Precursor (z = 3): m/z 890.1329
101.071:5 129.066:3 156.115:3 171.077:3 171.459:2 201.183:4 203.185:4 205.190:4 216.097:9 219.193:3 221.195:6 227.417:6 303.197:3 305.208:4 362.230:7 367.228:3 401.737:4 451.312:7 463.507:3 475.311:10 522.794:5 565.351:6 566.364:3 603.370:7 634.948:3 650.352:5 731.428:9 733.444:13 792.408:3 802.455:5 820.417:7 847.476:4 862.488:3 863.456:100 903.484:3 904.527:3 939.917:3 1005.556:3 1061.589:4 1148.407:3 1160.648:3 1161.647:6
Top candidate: [iTRAQ8plex]-GIQQATTGVSQETSENPANK[iTRAQ8plex]
Est. probability: 0.90
PTMs: an iTRAQ 8-plex tag on the N-terminus and an iTRAQ 8-plex tag on K20
Calculated mass: 2667.3925 Da
Intensity explained: 30%
Backbone bonds with an ion: 11 of 19
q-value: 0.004
Protein's organism: Capra hircus
Neutral mass: 2667.377 Da
Order taken from the database: T6-G8, S10-E15, P17-A18
Peak assignments: 733.444: y_4 | 475.311: b_2 | 731.428: b_4 | 451.312: y_1 | 603.370: b_3 | 362.230: b_1 | 565.351: y_2 | 101.071: imm Q | 802.455: b_5 | 305.208: cleaved tag | 1061.589: b_8 | 847.476: y_5 | 367.228: y_4++ | 1160.648: b_9

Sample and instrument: The material is from Capra hircus. Experimental condition: strain: Anhui white goat; material: ovary; itraq mix: prepubertal and pubertal ovaries. The peptides result from digestion with trypsin. For these measurements the instrument was Q Exactive HF.